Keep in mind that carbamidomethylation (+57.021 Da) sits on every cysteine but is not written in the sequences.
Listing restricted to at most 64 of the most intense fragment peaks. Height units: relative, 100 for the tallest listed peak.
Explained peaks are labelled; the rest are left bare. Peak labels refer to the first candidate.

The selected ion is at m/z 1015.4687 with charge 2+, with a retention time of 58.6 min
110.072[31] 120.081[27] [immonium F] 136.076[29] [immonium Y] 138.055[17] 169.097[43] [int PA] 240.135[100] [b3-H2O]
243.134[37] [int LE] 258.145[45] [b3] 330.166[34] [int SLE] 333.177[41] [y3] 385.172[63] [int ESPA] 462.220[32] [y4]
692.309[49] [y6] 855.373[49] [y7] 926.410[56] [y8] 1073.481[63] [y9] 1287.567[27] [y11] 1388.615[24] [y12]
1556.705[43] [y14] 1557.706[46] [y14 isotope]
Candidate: GSLESPATDVFAYTEEGEK (prob. 0.99)
Calculated monoisotopic mass: 2028.9164 Da
Precursor mass error: +3.2 ppm
Matched intensity: 94%
Backbone bonds with an ion: 10 of 18

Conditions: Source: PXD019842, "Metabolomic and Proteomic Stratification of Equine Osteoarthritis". The sample was sourced from Equus caballus. Sample details: material: synovial fluid; extract: ProteoMiner depleted. Enzymatic digestion was performed using trypsin. Instrument | Q Exactive.